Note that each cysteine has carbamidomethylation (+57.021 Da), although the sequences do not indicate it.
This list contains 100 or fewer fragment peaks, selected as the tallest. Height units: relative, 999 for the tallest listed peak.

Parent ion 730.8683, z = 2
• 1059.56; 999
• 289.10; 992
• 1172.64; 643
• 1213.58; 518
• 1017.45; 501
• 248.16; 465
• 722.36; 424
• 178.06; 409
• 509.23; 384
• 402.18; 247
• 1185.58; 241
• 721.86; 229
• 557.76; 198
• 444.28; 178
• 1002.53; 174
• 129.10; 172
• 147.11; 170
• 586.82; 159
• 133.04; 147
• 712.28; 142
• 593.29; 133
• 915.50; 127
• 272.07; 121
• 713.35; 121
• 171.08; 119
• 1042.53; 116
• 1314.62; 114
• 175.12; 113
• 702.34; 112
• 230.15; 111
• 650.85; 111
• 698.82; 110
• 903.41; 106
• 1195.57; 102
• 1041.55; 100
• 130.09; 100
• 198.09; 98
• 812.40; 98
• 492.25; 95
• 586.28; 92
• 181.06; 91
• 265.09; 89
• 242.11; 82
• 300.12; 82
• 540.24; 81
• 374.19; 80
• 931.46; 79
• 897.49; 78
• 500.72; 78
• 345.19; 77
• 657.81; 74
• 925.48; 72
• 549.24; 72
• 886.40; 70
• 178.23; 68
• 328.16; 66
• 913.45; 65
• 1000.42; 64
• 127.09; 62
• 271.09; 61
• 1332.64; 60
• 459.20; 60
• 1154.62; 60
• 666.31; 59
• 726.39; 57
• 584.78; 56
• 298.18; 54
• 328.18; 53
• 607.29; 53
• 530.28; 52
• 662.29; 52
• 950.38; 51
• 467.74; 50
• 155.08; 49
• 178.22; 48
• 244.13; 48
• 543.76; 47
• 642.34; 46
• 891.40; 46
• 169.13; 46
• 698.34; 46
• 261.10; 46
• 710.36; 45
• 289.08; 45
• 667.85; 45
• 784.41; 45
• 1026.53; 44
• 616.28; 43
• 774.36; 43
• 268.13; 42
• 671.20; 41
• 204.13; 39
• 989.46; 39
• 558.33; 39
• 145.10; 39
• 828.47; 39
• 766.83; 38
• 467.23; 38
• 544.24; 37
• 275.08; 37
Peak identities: 147.11 is y1+, 248.16 is y2+, 444.28 is y4+, 558.33 is y5+, 828.47 is y7+, 915.50 is y8+, 1002.53 is y9+, 1059.56 is y10+, 530.28 is y10++, 1172.64 is y11+, 586.82 is y11++, 650.85 is y12++, 289.10 is b2+, 402.18 is b3+, 459.20 is b4+, 903.41 is b8+, 1017.45 is b9+, 509.23 is b9++, 557.76 is b10++, 1213.58 is b11+, 607.29 is b11++, 1314.62 is b12+, 657.81 is b12++, 129.10 is y1-H2O+, 130.09 is y1-NH3+, 230.15 is y2-H2O+, 897.49 is y8-H2O+, 1041.55 is y10-H2O+, 1042.53 is y10-NH3+, 1154.62 is y11-H2O+, 642.34 is y12-NH3++, 271.09 is b2-H2O+, 272.07 is b2-NH3+, 1000.42 is b9-NH3+, 500.72 is b9-NH3++, 549.24 is b10-NH3++, 1195.57 is b11-H2O+, 133.04 is a1+, 261.10 is a2+, 374.19 is a3+, 989.46 is a9+, 1185.58 is a11+, 721.86 is p-H2O++, 722.36 is p-NH3++, 298.18 is int(PVT)
Possible peptides:
* CQIGSSNRNPVTK (99%)
Mods: only the fixed ones
Elemental formula: C58H101N21O21S
Monoisotopic mass: 1459.7202 Da
Precursor mass error: +1.3 ppm
Cleavages seen: 11 of 12
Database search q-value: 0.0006
Species: Homo sapiens

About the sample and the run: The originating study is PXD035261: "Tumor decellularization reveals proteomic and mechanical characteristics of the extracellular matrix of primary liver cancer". The analysed material came from Homo sapiens. The peptides result from digestion with trypsin. MS instrument: Orbitrap Fusion Lumos | fragmentation: HCD.